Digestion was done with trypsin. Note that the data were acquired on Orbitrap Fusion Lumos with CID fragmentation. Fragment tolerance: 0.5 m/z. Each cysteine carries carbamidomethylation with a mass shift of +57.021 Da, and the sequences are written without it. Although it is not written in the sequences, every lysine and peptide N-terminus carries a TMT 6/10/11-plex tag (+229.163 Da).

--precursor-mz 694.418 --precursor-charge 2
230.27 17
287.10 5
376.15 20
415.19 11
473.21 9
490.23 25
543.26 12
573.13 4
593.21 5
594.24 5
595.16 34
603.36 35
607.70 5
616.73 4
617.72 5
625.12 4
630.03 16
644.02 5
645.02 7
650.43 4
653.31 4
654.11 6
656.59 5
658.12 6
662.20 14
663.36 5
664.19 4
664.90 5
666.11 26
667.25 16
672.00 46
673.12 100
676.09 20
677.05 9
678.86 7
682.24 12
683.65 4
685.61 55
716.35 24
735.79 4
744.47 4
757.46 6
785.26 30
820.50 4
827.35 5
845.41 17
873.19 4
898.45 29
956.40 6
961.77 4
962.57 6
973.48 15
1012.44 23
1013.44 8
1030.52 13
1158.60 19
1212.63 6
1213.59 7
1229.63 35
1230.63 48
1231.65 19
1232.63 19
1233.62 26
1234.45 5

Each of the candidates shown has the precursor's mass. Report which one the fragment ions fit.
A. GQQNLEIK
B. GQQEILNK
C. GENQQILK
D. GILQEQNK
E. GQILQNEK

Option B. Matched b and y ions stand at 7 for A, 13 for B, 4 for C, 5 for D and 5 for E.

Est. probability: 99%
Annotated peaks:
287.10	b1
376.15	y1
415.19	b2
473.21	y2-NH3
490.23	y2
543.26	b3
603.36	y3
685.61	precursor-H2O(2+)
716.35	y4
785.26	b5
827.35	y5-H2O
845.41	y5
898.45	b6
956.40	y6-NH3
973.48	y6
1012.44	b7
1013.44	b7+i